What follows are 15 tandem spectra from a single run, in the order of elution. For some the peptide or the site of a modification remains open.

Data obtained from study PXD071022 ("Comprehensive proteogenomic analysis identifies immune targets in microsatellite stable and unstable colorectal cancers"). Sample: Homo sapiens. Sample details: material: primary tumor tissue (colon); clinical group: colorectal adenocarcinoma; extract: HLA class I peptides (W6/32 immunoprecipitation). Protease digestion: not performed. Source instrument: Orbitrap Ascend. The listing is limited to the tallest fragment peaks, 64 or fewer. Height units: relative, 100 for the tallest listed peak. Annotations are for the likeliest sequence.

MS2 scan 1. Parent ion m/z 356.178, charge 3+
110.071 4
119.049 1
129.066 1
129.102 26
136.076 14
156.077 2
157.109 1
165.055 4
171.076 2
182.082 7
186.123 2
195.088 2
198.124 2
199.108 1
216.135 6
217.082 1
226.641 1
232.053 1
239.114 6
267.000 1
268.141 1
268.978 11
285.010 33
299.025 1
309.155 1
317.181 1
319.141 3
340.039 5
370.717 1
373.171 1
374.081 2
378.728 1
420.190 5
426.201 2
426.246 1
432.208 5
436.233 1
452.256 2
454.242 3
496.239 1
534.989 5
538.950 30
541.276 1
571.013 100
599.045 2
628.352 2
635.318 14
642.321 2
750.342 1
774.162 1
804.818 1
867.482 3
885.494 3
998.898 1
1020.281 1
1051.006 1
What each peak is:
  110.071 immonium H
  136.076 immonium Y
  182.082 y1
  198.124 b2-H2O
  199.108 b2-NH3
  216.135 b2
  309.155 y5-H2O²⁺
  317.181 b3
  319.141 y2
  420.190 y3
  426.201 y7²⁺
  432.208 b4
  635.318 y5
  750.342 y6
Ranked matches:
* SKTDSKTHY [99%]

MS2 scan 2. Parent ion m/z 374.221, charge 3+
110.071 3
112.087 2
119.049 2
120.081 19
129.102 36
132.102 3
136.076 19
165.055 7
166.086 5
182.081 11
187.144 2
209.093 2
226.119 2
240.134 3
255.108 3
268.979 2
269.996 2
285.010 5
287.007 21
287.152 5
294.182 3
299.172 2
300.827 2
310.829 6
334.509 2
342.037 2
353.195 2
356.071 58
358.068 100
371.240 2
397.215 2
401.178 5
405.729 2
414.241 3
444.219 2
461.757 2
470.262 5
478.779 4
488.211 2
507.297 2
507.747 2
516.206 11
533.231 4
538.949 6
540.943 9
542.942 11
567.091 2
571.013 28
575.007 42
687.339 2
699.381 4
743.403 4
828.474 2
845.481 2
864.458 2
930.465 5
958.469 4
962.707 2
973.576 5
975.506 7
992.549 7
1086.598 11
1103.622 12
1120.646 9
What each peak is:
  120.081 immonium F
  129.102 b2²⁺
  166.086 y1
  294.182 y2
  299.172 b5-NH3²⁺
  371.240 b3
  405.729 b7-NH3²⁺
  414.241 b7²⁺
  507.297 y4
  864.458 y7
  992.549 y8
  1120.646 precursor
Ranked matches:
* KKNKDNVKF [90%]

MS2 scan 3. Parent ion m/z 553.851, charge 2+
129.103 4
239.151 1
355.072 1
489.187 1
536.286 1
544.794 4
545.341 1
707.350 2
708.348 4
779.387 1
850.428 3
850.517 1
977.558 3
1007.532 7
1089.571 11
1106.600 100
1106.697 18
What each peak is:
  545.341 precursor-NH3²⁺
  850.517 y7
  1106.697 precursor
Ranked matches:
* KKLEKVKAY [60%]

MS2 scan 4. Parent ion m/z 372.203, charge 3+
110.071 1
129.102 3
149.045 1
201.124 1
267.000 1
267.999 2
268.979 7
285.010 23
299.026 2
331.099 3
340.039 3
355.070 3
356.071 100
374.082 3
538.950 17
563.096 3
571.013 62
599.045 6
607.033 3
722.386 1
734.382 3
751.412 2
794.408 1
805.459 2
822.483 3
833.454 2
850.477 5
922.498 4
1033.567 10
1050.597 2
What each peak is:
  110.071 immonium H
  129.102 b2²⁺
  201.124 y2-CH4SO
  734.382 b6-NH3
  751.412 b6
  794.408 y7-CH4SO
  822.483 a7
  833.454 b7-NH3
  850.477 b7
  922.498 y8-CH4SO
Ranked matches:
* KKIEHDVVM[Oxidation] [90%]

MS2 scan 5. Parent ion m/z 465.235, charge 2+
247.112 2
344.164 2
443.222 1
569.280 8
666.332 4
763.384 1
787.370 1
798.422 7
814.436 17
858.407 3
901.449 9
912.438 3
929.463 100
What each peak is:
  247.112 y2
  344.164 y3
  569.280 b5-NH3
  666.332 b6-NH3
  763.384 b7-NH3
  814.436 y7
  929.463 precursor
Ranked matches:
* DRRTGPPM [90%]

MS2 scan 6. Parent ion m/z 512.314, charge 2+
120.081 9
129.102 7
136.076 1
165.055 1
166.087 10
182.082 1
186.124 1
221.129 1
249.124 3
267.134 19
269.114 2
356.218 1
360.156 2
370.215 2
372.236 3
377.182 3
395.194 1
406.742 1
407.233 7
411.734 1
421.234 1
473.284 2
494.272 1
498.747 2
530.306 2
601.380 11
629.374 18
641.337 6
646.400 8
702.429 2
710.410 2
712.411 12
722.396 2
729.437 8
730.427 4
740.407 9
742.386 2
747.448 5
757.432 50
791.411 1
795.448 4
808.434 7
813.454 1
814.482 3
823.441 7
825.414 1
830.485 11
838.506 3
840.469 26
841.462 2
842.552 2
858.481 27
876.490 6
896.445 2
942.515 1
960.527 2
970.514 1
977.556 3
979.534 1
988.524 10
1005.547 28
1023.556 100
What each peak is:
  136.076 immonium Y
  182.082 y1
  186.124 b2
  269.114 y2
  710.410 y6
  838.506 y7
  842.552 b8
Ranked matches:
* GKKIKSLSY [90%]
Likely also present: SKRTGVQTF (2+), giving y1 166.087, y2 267.134, b3 372.236, y3 395.194, b4 473.284, b5 530.306, b6 629.374, b7 757.432, y7 808.434, b8 858.481

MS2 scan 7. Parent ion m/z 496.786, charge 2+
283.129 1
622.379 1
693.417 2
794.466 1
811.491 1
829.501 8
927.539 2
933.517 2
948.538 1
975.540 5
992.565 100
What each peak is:
  283.129 y2
  622.379 b6-NH3
  693.417 b7-NH3
  794.466 b8-NH3
  811.491 b8
  992.565 precursor
Ranked matches:
* RARVGVATY [90%]

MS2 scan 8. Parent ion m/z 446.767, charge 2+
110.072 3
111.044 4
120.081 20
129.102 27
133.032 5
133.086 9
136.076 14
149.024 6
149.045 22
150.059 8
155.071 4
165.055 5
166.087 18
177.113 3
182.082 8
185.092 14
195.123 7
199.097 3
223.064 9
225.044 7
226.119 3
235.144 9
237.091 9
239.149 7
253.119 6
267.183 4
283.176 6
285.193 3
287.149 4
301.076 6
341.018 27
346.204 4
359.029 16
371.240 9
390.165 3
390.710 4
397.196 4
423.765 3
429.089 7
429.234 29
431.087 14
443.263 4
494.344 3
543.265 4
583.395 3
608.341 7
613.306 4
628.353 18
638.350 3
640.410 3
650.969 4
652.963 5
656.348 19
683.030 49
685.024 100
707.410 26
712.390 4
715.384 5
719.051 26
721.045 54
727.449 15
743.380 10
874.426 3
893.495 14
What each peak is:
  120.081 immonium F
  166.087 y1
  253.119 y2
  267.183 b3-H2O
  285.193 b3
  494.344 b5-H2O
  583.395 b6
  608.341 y6
  640.410 b7
  707.410 y7
  727.449 b8
Ranked matches:
* GKVKVAGSF [90%]

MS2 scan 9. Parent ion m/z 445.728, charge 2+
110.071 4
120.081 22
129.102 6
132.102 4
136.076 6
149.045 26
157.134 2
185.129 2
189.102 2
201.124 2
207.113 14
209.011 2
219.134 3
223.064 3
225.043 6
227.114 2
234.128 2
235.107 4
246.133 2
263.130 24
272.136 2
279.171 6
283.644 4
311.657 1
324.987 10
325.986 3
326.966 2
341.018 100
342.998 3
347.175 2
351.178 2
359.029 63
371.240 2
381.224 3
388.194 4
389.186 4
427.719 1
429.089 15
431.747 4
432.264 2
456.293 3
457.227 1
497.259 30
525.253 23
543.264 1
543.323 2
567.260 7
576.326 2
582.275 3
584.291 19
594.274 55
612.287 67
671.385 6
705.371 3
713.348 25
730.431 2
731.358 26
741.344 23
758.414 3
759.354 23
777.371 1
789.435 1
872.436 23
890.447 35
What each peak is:
  110.071 immonium H
  120.081 immonium F
  132.102 y1
  227.114 b2-NH3
  263.130 b5²⁺
  279.171 y2
  388.194 b4
  497.259 a5
  525.253 b5
  584.291 a6
  594.274 b6-H2O
  612.287 b6
  731.358 a7
  741.344 b7-H2O
  759.354 b7
  890.447 precursor
Ranked matches:
* SRSGHSFL [98%]

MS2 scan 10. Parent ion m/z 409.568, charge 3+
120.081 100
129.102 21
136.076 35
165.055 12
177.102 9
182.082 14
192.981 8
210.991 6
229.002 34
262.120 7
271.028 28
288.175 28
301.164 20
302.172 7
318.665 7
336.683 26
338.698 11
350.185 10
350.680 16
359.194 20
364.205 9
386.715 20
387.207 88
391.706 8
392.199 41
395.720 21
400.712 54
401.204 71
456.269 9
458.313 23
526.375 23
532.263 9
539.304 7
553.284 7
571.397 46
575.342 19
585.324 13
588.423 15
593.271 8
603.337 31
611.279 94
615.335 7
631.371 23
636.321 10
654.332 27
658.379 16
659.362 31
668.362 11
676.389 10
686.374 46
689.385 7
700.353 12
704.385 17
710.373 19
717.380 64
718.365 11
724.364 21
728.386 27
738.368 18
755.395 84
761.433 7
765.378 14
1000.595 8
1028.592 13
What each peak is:
  120.081 immonium F
  129.102 b2²⁺
  136.076 immonium Y
  182.082 y1
  593.271 y5-H2O
  611.279 y5
  724.364 y6
  1028.592 b9-NH3
Ranked matches:
* KKVFLGRDTY [90%]

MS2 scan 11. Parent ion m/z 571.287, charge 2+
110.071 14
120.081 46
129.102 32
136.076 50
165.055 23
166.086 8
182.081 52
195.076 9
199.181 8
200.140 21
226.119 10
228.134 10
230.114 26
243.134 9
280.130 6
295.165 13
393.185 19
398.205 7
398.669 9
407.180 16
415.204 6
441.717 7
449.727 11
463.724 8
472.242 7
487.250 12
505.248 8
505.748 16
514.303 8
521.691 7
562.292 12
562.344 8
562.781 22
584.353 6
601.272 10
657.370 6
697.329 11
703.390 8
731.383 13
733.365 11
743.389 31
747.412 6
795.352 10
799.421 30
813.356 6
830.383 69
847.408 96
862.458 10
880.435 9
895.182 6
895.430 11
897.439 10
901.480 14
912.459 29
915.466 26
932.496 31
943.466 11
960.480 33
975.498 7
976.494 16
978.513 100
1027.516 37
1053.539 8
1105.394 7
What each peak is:
  120.081 immonium F
  136.076 immonium Y
  182.081 y1
  200.140 internal-NL-CO
  228.134 internal-NL
  230.114 b2
  295.165 y2
  415.204 b7-H2O²⁺
  733.365 b6
  830.383 b7-NH3
  847.408 b7
  895.430 y7-NH3
  912.459 y7
  943.466 b8-NH3
Ranked matches:
* TQKNFNNLY [99%]

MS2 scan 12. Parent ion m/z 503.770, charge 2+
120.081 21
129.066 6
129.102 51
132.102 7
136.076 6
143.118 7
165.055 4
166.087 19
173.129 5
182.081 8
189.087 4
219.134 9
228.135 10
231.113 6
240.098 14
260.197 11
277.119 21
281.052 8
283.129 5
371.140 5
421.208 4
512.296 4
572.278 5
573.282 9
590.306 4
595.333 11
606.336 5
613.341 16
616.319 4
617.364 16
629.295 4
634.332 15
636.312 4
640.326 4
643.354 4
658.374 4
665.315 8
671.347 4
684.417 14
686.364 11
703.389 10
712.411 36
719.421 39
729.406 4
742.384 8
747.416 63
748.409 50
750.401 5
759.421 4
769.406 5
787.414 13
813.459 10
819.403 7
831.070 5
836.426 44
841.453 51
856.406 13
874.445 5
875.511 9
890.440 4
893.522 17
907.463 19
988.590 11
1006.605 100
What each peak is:
  120.081 immonium F
  143.118 a2
  166.087 y1
  277.119 y2-NH3
  636.312 y5
  813.459 a8
  819.403 y7-NH3
  836.426 y7
  841.453 b8
  890.440 y8-NH3
  907.463 y8
Ranked matches:
* VASIRDAQF [98%]

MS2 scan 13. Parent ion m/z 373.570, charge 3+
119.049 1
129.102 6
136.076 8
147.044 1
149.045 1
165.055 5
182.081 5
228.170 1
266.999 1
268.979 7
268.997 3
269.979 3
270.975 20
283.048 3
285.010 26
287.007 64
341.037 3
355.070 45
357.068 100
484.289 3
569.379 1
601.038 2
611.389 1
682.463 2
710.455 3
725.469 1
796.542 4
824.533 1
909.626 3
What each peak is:
  136.076 immonium Y
  182.081 y1
  228.170 b2
  796.542 a7
  824.533 b7
Ranked matches:
* VKVIDRILY [90%]

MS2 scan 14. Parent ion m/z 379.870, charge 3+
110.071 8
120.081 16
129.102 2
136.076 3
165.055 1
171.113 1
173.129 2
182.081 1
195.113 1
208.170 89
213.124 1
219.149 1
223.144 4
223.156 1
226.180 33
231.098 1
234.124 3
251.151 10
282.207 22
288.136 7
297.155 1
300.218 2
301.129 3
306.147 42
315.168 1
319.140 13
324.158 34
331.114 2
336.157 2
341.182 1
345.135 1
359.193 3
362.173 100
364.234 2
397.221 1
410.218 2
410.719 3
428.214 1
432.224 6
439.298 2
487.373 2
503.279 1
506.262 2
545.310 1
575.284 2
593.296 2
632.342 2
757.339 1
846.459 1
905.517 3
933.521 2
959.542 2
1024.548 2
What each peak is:
  110.071 immonium H
  120.081 immonium F
  136.076 immonium Y
  182.081 y1
  213.124 b2-NH3
  301.129 y2-H2O
  319.140 y2
  341.182 b3-H2O
  359.193 b3
  432.224 y3
  506.262 b4
  545.310 y4
  575.284 b5-H2O
  593.296 b5
  632.342 y5
Ranked matches:
* KTEFSIIHY [90%]

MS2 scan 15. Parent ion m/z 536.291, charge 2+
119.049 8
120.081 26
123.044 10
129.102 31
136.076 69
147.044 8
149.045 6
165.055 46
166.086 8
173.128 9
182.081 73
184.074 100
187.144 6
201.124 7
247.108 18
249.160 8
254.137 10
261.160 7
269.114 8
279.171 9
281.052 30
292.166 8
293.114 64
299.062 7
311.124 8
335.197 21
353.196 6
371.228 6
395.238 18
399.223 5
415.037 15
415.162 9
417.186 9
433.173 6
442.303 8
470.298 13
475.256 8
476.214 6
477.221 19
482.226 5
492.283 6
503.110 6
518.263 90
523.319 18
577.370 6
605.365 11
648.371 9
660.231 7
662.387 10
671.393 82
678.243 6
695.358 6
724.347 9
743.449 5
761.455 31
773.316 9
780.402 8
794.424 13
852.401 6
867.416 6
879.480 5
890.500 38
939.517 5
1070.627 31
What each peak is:
  136.076 immonium Y
  182.081 y1
  292.166 b2
  293.114 y2-H2O
  311.124 y2
  371.228 internal-SLIG
  399.223 internal-IGVE
  442.303 internal-KSLI
  475.256 b4-NH3
  492.283 b4
  577.370 a5
  605.365 b5
  662.387 b6
  743.449 b7-H2O
  761.455 b7
  890.500 b8
Ranked matches:
* YKSLIGVEY [99%]